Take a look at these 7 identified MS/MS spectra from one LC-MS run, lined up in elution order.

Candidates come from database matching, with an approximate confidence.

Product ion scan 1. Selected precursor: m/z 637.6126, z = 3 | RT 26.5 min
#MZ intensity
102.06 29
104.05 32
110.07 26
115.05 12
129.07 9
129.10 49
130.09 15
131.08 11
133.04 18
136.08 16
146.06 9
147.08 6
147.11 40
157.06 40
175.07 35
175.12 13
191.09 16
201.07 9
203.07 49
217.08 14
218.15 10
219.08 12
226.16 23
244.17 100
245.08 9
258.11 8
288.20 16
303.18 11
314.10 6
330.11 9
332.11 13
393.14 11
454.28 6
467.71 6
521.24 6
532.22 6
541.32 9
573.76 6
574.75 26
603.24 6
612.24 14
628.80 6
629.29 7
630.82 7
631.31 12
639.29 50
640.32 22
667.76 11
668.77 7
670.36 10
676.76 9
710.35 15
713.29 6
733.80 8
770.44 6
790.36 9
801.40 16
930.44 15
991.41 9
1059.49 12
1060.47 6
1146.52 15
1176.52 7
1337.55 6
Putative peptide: SDEC(cam)GTC(cam)HGHGVQEIPK
Assignment confidence: 0.90
Modified residues: carbamidomethylation on C4 and carbamidomethylation on C7
Elemental formula: C76H119N25O29S2
Neutral mass: 1909.816 Da
Residues whose order the peaks leave open: S1-D2, G5-T6, C7-H10, G11-I15
Peak assignments:
147.11 → y1
244.17 → y2
770.44 → y7
631.31 → y11(2+)
710.35 → y13(2+)
790.36 → y14(2+)
203.07 → b2
332.11 → b3
129.10 → y1-18
130.09 → y1-17
226.16 → y2-18
314.10 → b3-18
175.07 → a2
102.06 → immonium E
110.07 → immonium H
133.04 → immonium C(cam)

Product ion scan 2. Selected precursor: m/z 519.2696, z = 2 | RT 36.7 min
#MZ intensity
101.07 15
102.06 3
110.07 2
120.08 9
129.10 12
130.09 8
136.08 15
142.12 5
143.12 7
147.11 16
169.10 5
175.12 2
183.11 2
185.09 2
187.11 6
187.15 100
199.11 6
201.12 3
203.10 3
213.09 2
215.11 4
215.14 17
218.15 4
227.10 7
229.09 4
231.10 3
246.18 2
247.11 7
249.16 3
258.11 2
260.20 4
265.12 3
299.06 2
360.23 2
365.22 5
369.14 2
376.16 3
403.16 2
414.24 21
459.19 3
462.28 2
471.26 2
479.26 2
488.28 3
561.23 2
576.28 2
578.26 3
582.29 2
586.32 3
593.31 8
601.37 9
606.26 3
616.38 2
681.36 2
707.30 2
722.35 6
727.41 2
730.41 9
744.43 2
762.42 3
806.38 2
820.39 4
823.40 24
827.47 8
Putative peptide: TLTENNFAK
Assignment confidence: 0.99
Modified residues: none
Elemental formula: C45H72N12O16
Neutral mass: 1036.525 Da
Residues whose order the peaks leave open: T1-L2
Peak assignments:
147.11 → y1
218.15 → y2
365.22 → y3
479.26 → y4
593.31 → y5
722.35 → y6
823.40 → y7
215.14 → b2
820.39 → b7
129.10 → y1-18
130.09 → y1-17
201.12 → y2-17
576.28 → y5-17
806.38 → y7-17
187.15 → a2
203.10 → internal TE-28
213.09 → internal TE-18
229.09 → internal NN
231.10 → internal TE
376.16 → internal NNF
459.19 → internal TENN
102.06 → immonium E
120.08 → immonium F

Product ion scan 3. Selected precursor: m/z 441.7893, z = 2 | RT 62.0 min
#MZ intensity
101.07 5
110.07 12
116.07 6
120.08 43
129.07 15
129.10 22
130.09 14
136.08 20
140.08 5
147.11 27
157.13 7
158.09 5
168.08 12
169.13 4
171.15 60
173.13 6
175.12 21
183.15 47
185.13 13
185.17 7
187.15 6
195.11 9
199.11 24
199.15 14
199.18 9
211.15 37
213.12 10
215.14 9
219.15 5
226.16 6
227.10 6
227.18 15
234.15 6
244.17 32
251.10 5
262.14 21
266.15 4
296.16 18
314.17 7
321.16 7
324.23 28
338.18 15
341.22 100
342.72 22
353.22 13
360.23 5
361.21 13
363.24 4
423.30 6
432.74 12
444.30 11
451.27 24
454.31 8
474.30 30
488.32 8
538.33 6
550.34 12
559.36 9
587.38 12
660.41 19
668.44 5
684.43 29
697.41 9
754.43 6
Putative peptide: VVPILVDK
Assignment confidence: 0.99
Modified residues: none
Elemental formula: C42H75N9O11
Neutral mass: 881.564 Da
Residues whose order the peaks leave open: none
Peak assignments:
147.11 → y1
262.14 → y2
361.21 → y3
474.30 → y4
587.38 → y5
684.43 → y6
342.72 → y6(2+)
199.15 → b2
129.10 → y1-18
130.09 → y1-17
171.15 → a2
324.23 → internal PIL
423.30 → internal VPIL
538.33 → internal PILVD

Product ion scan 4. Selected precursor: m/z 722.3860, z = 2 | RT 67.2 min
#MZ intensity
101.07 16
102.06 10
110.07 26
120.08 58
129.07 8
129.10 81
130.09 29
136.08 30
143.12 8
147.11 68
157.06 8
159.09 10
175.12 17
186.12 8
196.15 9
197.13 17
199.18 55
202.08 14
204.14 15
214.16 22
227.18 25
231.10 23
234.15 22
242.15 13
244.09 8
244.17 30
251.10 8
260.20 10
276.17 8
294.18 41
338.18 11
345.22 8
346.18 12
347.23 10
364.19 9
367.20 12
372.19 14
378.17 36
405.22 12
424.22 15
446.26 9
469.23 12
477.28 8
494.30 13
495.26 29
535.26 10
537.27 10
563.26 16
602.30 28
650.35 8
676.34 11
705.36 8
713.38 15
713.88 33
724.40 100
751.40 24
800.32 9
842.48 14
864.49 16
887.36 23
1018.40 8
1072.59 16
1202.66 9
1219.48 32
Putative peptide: KGGEPLFLPC(cam)TPK
Assignment confidence: 0.90
Modified residues: carbamidomethylation on C10
Elemental formula: C66H106N16O18S
Neutral mass: 1442.757 Da
Residues whose order the peaks leave open: K1-G2, G3-E4, P5-L8, P9-C10
Peak assignments:
147.11 → y1
244.17 → y2
345.22 → y3
602.30 → y5
1072.59 → y9
186.12 → b2
372.19 → b4
842.48 → b8
129.10 → y1-18
130.09 → y1-17
713.38 → precursor-18(2+)
713.88 → precursor-17(2+)
244.09 → internal GGE
102.06 → immonium E
120.08 → immonium F
Likely interfering peptide: LISNMSTDDMYR [z=2] - y1 175.12, b2 227.18, y2 338.18, y3 469.23, y6 800.32, y7 887.36, y8 1018.40, y10 1219.48

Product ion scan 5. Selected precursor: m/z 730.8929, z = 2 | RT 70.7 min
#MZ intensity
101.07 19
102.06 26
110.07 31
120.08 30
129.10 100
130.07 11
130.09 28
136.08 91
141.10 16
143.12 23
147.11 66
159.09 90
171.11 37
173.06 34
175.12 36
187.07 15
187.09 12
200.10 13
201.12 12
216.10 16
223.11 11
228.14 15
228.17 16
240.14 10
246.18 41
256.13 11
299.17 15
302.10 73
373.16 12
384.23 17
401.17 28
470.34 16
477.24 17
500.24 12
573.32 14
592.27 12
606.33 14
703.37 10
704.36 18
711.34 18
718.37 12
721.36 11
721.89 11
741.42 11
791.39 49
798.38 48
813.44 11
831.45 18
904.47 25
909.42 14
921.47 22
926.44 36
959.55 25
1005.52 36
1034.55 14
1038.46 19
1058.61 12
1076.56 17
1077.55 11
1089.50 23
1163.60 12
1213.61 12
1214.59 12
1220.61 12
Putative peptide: QAVQLSLDSGSTVR
Assignment confidence: 0.90
Modified residues: none
Elemental formula: C60H105N19O23
Neutral mass: 1459.771 Da
Residues whose order the peaks leave open: Q1-A2, S6-L7, S9-V13
Peak assignments:
175.12 → y1
606.33 → y6
721.36 → y7
921.47 → y9
1034.55 → y10
200.10 → b2
299.17 → b3
101.07 → a1
721.89 → precursor-18(2+)
Likely interfering peptide: DGEVVKIEVEDVK [z=2] - y1 147.11, b2 173.06, y2 246.18, b3 302.10, b4 401.17, b5 500.24, y6 718.37, b7 741.42, y7 831.45, y8 959.55, y9 1058.61

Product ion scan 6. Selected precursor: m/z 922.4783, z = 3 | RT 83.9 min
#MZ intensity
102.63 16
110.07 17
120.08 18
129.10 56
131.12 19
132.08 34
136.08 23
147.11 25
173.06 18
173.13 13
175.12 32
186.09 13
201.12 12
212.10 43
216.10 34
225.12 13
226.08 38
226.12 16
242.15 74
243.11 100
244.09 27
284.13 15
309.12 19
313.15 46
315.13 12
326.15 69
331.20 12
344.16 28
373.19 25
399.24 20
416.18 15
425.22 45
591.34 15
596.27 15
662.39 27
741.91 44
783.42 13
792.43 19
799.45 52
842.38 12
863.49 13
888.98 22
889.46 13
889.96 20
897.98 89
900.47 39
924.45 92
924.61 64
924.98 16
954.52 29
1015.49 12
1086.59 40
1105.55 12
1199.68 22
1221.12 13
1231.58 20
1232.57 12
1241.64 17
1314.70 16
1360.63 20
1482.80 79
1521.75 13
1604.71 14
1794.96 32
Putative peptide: NQTVTNAELPNTPADISTVHATTTLR
Assignment confidence: 0.99
Modified residues: none
Elemental formula: C116H193N35O43
Neutral mass: 2764.413 Da
Residues whose order the peaks leave open: N1-Q2, V4-E8, P10-N11, P13-A14, S17-V19, T22-L25
Peak assignments:
175.12 → y1
591.34 → y5
662.39 → y6
799.45 → y7
1086.59 → y10
1199.68 → y11
1314.70 → y12
1482.80 → y14
741.91 → y14(2+)
792.43 → y15(2+)
1794.96 → y17
897.98 → y17(2+)
954.52 → y18(2+)
243.11 → b2
344.16 → b3
783.42 → y15-18(2+)
888.98 → y17-18(2+)
889.46 → y17-17(2+)
226.08 → b2-17
326.15 → b3-18
425.22 → b4-18
173.13 → internal TV-28
186.09 → internal NA
201.12 → internal TV
212.10 → internal PN
216.10 → internal TN
284.13 → internal PAD
313.15 → internal PNT
315.13 → internal NAE
416.18 → internal TNAE
596.27 → internal PNTPAD
110.07 → immonium H
889.96 → y17-17(2+) isotope

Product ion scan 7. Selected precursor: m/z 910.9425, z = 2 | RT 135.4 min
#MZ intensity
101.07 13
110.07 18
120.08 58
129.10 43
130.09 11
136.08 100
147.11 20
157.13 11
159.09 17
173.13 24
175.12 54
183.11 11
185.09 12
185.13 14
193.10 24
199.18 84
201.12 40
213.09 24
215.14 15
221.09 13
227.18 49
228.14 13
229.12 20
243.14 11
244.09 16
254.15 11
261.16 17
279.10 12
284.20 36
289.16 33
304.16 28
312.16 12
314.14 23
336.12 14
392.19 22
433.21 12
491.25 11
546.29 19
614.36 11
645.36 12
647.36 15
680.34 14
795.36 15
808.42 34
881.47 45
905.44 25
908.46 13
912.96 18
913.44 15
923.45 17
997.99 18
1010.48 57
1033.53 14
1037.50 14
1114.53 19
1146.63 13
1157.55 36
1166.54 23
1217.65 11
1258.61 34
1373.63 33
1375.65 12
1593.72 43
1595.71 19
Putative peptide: DLPDTLEELDLYDNR
Assignment confidence: 0.90
Modified residues: none
Elemental formula: C78H121N19O31
Neutral mass: 1819.870 Da
Residues whose order the peaks leave open: D1-L2, P3-L6, L9-D10, L11-D13
Peak assignments:
175.12 → y1
289.16 → y2
680.34 → y5
908.46 → y7
1037.50 → y8
1166.54 → y9
229.12 → b2
201.12 → a2
314.14 → internal PDT
392.19 → internal DLY
136.08 → immonium Y
Likely interfering peptide: LLGYDTFSDYVLEER [z=2] - b2 227.18, b3 284.20, y2 304.16, y3 433.21, y4 546.29, y6 808.42, y7 923.45, y8 1010.48, y9 1157.55, y10 1258.61, y11 1373.63, y13 1593.72

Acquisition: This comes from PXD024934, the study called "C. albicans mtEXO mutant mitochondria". Species of origin: Candida albicans. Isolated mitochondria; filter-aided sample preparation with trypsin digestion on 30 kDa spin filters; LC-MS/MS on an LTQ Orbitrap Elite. The sample: material: isolated mitochondria; extract: FASP trypsin digest. For digestion, trypsin was used. Data were collected with HCD fragmentation on LTQ Orbitrap Elite.